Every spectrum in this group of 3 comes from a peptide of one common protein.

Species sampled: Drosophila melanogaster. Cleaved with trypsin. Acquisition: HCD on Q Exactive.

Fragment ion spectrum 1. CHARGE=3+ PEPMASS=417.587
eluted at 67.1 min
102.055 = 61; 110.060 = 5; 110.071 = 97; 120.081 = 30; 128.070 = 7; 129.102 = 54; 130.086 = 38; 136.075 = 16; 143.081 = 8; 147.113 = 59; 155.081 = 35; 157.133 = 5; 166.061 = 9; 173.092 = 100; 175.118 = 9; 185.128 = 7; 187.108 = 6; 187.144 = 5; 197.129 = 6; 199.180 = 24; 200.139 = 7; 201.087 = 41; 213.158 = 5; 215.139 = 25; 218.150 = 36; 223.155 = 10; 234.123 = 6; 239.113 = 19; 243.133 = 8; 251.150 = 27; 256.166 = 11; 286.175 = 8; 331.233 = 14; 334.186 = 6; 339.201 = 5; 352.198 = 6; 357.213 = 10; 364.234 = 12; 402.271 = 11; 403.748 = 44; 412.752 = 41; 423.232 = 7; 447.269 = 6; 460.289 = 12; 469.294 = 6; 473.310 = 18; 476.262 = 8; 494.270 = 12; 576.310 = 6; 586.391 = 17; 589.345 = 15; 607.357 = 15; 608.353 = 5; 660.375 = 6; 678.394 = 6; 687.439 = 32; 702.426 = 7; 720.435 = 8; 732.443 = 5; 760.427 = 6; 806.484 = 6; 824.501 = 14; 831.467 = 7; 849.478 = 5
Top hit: AEILHTLAALAK (prob. 99%)
Ions assigned: 173.092 [a2] | 110.071 [immonium H] | 102.055 [immonium E] | 147.113 [y1] | 129.102 [y1-H2O] | 403.748 [y8-H2O++] | 201.087 [b2] | 412.752 [y8++] | 130.086 [y1-NH3] | 218.150 [y2] | 687.439 [y7] | 251.150 [int. LH] | 215.139 [int. TL] | 239.113 [int. HT] | 473.310 [y5] | 586.391 [y6] | 824.501 [y8] | 331.233 [y3] | 364.234 [int. ILH] | 460.289 [y9-H2O++] | 402.271 [y4] | 256.166 [int. LAA] | 357.213 [int. TLAA] | 223.155 [int. LH-CO] | 243.133 [int. EI] | 286.175 [a3] | 143.081 [int. AA] | 423.232 [int. HTLA] | 831.467 [b8-H2O] | 185.128 [int. LA] | 200.139 [y2-H2O] | 334.186 [int. LHT-H2O] | 352.198 [int. LHT] | 760.427 [b7-H2O] | 469.294 [y9++] | 197.129 [int. TL-H2O] | 806.484 [y8-H2O] | 187.144 [int. TL-CO] | 849.478 [b8] | 157.133 [int. LA-CO]

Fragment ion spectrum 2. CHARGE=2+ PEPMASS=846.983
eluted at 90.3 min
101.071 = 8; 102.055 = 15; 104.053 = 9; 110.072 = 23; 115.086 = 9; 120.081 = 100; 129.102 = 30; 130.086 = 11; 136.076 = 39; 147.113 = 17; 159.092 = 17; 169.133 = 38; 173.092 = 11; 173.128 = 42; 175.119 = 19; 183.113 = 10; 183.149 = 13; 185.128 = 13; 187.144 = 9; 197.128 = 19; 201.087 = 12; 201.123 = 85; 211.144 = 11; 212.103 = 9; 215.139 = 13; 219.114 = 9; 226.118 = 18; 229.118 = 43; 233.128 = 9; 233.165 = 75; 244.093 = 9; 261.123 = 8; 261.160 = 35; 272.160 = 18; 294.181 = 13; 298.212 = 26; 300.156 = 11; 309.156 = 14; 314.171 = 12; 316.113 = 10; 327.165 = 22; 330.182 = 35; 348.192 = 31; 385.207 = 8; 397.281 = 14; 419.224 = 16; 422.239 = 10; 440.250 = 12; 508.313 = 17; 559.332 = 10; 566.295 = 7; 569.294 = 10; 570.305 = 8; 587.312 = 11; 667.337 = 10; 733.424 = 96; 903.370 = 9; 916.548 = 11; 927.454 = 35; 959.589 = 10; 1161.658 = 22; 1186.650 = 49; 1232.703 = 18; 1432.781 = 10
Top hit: FISLASDLLPQTLFK (prob. 99%)
Ions assigned: 120.081 [immonium F] | 733.424 [y6] | 233.165 [a2] | 330.182 [b3-H2O] | 261.160 [b2] | 348.192 [b3] | 129.102 [y1-H2O] | 1161.658 [y10] | 327.165 [int. PQT] | 272.160 [int. SLA] | 508.313 [y4] | 147.113 [y1] | 309.156 [int. PQT-H2O] | 294.181 [y2] | 440.250 [int. LPQT] | 130.086 [y1-NH3] | 959.589 [y8] | 101.071 [immonium Q]

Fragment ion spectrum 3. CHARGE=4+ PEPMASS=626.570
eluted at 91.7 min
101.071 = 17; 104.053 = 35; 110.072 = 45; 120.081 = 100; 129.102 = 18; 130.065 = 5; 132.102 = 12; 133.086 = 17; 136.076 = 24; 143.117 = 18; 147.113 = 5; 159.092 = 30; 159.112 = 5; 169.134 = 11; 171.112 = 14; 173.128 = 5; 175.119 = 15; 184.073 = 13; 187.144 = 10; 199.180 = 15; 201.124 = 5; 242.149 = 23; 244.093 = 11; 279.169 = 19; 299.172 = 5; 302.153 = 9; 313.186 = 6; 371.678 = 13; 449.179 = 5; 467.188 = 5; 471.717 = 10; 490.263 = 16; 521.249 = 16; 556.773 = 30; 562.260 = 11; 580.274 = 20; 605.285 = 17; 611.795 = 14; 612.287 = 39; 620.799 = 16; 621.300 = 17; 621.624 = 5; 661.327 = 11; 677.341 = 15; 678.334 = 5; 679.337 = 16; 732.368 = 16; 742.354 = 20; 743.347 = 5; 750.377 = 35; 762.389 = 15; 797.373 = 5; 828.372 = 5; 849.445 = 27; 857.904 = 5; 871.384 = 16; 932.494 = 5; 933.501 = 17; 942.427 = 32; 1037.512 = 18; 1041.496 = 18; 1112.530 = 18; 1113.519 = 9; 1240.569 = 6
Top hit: EAEHLVAVMGIIQAVAEHDEVSR (prob. 99%)
Ions assigned: 110.072 [immonium H] | 612.287 [y11-NH3++] | 104.053 [immonium M] | 750.377 [b7] | 942.427 [y8] | 556.773 [y10++] | 849.445 [b8] | 242.149 [int. IQ] | 742.354 [y6] | 580.274 [b5] | 143.117 [int. VA-CO] | 1037.512 [b10] | 1041.496 [y9] | 1112.530 [y10] | 605.285 [y5] | 101.071 [immonium Q] | 621.300 [y11++ isotope] | 679.337 [b6] | 490.263 [y4] | 521.249 [y9++] | 620.799 [y11++] | 871.384 [y7] | 732.368 [b7-H2O] | 677.341 [y12++] | 175.119 [y1] | 762.389 [y14++] | 611.795 [y11-H2O++] | 171.112 [int. VA] | 371.678 [y6++] | 661.327 [b6-H2O] | 562.260 [b5-H2O] | 471.717 [y8++] | 302.153 [int. AVM] | 313.186 [int. IQA] | 299.172 [int. QAV] | 449.179 [b4-H2O] | 467.188 [b4]

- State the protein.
  Nuclear pore complex protein Nup205 (Nup205, Q8IQV9).